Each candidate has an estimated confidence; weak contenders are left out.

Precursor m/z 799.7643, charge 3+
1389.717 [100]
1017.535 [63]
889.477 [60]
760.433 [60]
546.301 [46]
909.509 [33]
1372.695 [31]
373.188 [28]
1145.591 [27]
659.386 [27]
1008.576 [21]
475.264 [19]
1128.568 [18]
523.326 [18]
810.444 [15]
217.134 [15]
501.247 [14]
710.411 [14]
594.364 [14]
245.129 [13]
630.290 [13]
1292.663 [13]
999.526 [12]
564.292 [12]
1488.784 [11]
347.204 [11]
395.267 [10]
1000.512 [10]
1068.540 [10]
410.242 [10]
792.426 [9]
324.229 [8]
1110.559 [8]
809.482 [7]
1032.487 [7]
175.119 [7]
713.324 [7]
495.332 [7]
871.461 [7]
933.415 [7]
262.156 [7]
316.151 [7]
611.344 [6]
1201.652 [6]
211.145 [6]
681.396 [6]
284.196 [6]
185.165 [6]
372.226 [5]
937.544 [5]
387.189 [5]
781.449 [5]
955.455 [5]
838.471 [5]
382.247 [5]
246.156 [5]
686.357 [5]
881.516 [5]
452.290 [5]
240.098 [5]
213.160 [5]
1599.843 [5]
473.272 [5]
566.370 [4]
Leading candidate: AGAPLLASEVVPFQQETLAQTAR 99%
PTMs: none | Precursor mass error: +0.5 ppm | Backbone bonds with an ion: 18 of 22 | Order not shown by the fragments: A1-L5
Peak identities: y1 175.12, internal PL 211.15, internal PF-CO 217.13, internal PF 245.13, y2 246.16, internal SEV 316.15, internal PLL 324.23, y3 347.20, internal PFQ 373.19, a5 382.25, internal ASEV 387.19, internal APLL 395.27, b5 410.24, y4 475.26, a6 495.33, internal PFQQ 501.25, b6 523.33, y5 546.30, y10-H2O 2+ 564.29, a7 566.37, b7 594.36, internal PLLASE 611.34, internal PFQQE 630.29, y6 659.39, b8 681.40, y12-H2O 2+ 686.36, y7 760.43, b9-H2O 792.43, b9 810.44, y8-H2O 871.46, a10 881.52, y8 889.48, b10 909.51, y9-H2O 999.53, y9-NH3 1000.51, b11 1008.58, y9 1017.54, y10-NH3 1128.57, y10 1145.59, y11 1292.66, y12-NH3 1372.70, y12 1389.72, y13 1488.78

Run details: The sample was sourced from Enterobacter cloacae. The study tests whether the membrane-permeabilizing enhancer NV716 lets oxadiazolone (OX) and cyclipostin/cyclophostin (CyC) inhibitors act on Enterobacter cloacae. It identifies their protein targets by click-chemistry activity-based protein profiling. Cultures were treated with alkyne probes iBPyneOX or CyC32yne plus NV716, or DMSO plus NV716 as the control. Biotin-clicked proteins were enriched on streptavidin and compared by label-free quantification. The sample: strain: ATCC 23355; material: cell lysate; extract: streptavidin enrichment of click-labelled proteins. Protein cleavage by trypsin. These spectra were measured on Q Exactive Plus. Fragment peaks have been charge-reduced to 1+ wherever their charge could be determined.